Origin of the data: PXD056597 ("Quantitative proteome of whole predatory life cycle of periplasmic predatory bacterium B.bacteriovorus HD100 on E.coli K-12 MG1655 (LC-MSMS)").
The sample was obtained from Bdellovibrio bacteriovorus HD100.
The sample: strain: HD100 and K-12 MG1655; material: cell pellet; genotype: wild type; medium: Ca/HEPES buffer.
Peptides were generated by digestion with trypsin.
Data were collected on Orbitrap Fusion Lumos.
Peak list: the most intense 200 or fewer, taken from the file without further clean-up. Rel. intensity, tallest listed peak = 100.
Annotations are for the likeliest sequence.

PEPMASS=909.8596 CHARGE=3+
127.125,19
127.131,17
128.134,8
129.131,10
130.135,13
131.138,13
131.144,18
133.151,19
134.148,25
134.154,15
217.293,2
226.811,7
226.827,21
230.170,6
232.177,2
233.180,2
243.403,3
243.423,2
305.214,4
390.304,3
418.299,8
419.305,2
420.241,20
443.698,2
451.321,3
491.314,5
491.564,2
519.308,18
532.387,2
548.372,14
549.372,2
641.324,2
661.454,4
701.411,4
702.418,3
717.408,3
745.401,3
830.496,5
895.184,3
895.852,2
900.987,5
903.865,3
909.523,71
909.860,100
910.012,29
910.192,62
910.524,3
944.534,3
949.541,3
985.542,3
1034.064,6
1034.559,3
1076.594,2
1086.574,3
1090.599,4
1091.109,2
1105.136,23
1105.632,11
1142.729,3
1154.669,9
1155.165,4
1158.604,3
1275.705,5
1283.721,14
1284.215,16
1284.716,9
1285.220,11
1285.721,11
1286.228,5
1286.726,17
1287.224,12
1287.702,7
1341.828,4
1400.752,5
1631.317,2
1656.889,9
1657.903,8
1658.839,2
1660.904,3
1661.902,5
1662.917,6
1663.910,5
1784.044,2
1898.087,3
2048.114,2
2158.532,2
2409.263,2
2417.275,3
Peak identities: 451.321 -> y1 | 548.372 -> y2 | 661.454 -> y3 | 1142.729 -> y7 | 1341.828 -> y9 | 1784.044 -> y13 | 1898.087 -> y14 | 949.541 -> y14++ | 1105.136 -> y17++ | 1154.669 -> y18++ | 420.241 -> b1 | 519.308 -> b2 | 717.408 -> b4 | 830.496 -> b5 | 944.534 -> b6 | 1034.064 -> b16++ | 1090.599 -> b17++ | 491.314 -> a2 | 903.865 -> parent-H2O+++ | 909.860 -> parent+++ | 641.324 -> internal-PTINSQ | 305.214 -> tag ion | 127.125 -> tag reporter | 127.131 -> tag reporter | 128.134 -> tag reporter | 129.131 -> tag reporter | 130.135 -> tag reporter | 131.138 -> tag reporter | 131.144 -> tag reporter | 133.151 -> tag reporter | 134.148 -> tag reporter | 134.154 -> tag reporter | 549.372 -> y2 isotope | 910.192 -> parent+++ isotope | 910.524 -> parent+++ 2nd isotope | 1034.559 -> b16++ isotope | 1091.109 -> b17++ isotope | 1105.632 -> y17++ isotope | 1155.165 -> y18++ isotope
Matches:
#1 [+304.2071]-DVPTINSQNIQAPLRDLPK[+304.2071] | 99%
Calculated mass: 2726.5576 Da
Error: -0.2 ppm
Intensity explained: 58%
Bond coverage: 10 of 18
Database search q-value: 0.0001
Source protein: Lipoprotein (Bd1443, Q6MN20)
Protein's organism: Bdellovibrio bacteriovorus
Residues whose order the peaks leave open: P3-T4, S7-I10, Q11-A12, P13-D16